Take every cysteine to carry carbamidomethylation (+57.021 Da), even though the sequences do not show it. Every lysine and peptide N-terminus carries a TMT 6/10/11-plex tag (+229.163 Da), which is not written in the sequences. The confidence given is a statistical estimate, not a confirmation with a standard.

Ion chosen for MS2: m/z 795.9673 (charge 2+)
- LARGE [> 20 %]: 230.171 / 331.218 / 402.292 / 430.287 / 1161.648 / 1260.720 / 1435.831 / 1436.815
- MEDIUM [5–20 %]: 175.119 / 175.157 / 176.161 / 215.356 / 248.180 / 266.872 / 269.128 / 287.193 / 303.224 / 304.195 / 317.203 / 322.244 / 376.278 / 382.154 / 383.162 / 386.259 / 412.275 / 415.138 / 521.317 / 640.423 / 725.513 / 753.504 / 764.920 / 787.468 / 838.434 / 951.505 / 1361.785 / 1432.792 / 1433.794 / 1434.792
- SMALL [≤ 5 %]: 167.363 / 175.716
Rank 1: TVPLLFASMVQR, highly likely, 90%
Modified residues: only the fixed ones | Molecular formula: C70[13C]4H124N17[15N]O18S | Theoretical neutral mass: 1589.9166 Da | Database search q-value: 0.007 | From protein: Long-chain fatty acid transport protein 4 (Slc27a4, Q91VE0) | Measured neutral mass: 1589.920 Da | Residues the ladder does not order: P3-L4, F6-Q11
Labelled peaks: 175.12 -> y1 | 838.43 -> y7 | 951.51 -> y8 | 1161.65 -> y10 | 1260.72 -> y11 | 331.22 -> b1 | 430.29 -> b2 | 640.42 -> b4 | 753.50 -> b5 | 412.28 -> b2-H2O | 303.22 -> a1 | 402.29 -> a2 | 725.51 -> a5 | 230.17 -> cleaved tag

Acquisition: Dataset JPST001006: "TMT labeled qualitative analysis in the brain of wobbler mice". Material from Mus musculus was analysed. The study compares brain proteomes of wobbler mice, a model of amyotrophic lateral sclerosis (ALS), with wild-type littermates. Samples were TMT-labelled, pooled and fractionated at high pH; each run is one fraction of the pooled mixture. Protein digestion was performed with trypsin. Instrument | Q Exactive.